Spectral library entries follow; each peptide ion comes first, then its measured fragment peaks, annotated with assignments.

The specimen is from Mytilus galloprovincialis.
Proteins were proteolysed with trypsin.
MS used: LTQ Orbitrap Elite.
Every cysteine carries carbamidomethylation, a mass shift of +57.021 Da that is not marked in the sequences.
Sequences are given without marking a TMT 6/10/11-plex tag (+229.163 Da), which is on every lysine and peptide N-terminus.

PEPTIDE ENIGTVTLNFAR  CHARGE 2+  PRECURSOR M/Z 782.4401
110.071[79]
120.081[100] = Imm-F
158.092[64] = y1-17
175.119[252] = y1
188.160[66]
200.138[45]
228.134[73]
230.170[331] = whole tag
234.123[41]
246.155[47] = y2
253.254[388]
255.249[157]
255.261[999]
257.255[131]
257.268[125]
259.274[507]
329.181[48] = int. TLN
331.218[133] = a1
359.212[147] = b1
457.251[86]
473.256[221] = b2
490.241[48] = y4-17
502.264[41]
558.344[68] = a3
586.341[81] = b3
620.354[42] = y5
643.360[70] = b4
744.408[308] = b5
843.474[75] = b6
926.511[44] = b7-18
944.525[130] = b7
978.539[209] = y9
1091.624[40] = y10
1205.663[183] = y11
1301.804[45]
1362.712[90]
1389.718[45]
1391.719[56]
1405.736[74]
1406.742[310]
Conf.: almost certain

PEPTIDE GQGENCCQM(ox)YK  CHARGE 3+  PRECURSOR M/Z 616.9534
110.071[396]
133.043[341] = Imm-C(cam)
178.065[168]
230.170[712] = whole tag
246.756[121]
253.254[400]
255.249[182]
255.261[999]
259.262[192]
259.274[823]
338.185[131]
353.690[151]
376.274[404] = y1
408.505[154]
415.249[124] = b2
427.277[129]
455.245[148] = b3-17
472.270[403] = b3
498.693[172]
537.529[153]
539.341[262] = y2
560.517[121]
573.320[253] = a4
601.312[500] = b4
622.376[230] = y3-64
692.343[132]
715.359[535] = b5
750.431[137] = y4-64
784.381[144]
853.769[145]
959.332[138]
1009.355[145]
1053.353[186]
1056.025[136]
1080.635[189]
1096.345[155]
1153.324[159]
1168.383[200]
1230.679[153]
1695.077[220]
Conf.: almost certain

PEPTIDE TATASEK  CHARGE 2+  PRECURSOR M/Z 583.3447
175.157[105]
188.159[227]
230.170[739] = whole tag
251.248[498]
259.261[118]
282.837[100]
303.223[134] = a1
331.218[172] = b1
374.260[98] = a2
383.875[81]
388.203[84]
402.254[147] = b2
415.181[89]
420.657[77]
425.566[98]
428.581[77]
442.733[86]
450.286[90]
503.302[189] = b3
559.647[115]
574.339[90] = b4
592.349[164] = y3
663.386[101] = y4
687.450[96]
696.406[91]
701.121[103]
708.109[94]
716.092[110]
737.484[115]
764.440[100] = y5
854.799[417]
857.381[102]
860.687[101]
893.969[116]
925.099[113]
936.521[173]
1008.559[251]
1009.556[999]
1041.928[117]
1053.624[143]
Conf.: highly likely

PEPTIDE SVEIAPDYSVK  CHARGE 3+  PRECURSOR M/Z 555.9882
110.072[111]
136.076[358] = Imm-Y
185.093[110] = int. PD-28
213.087[246] = int. PD
230.171[162] = whole tag
251.248[182]
253.255[165]
255.261[662]
257.269[100]
259.274[414]
281.091[80]
317.204[159] = b1
376.275[282] = y1
416.272[125] = b2
475.345[197] = y2
517.320[144] = a3
545.313[999] = b3
562.378[205] = y3
658.397[548] = b4
699.829[88]
725.440[81] = y4
729.432[261] = b5
743.382[82]
775.776[86]
877.178[96]
920.084[89]
941.508[81] = b7
1025.157[82]
1119.015[91]
1180.008[84]
1201.617[82]
1283.880[125]
1313.777[96]
1316.377[87]
1330.625[86]
1335.483[83]
1498.375[95]
1504.980[91]
1568.640[125]
1596.317[96]
Conf.: almost certain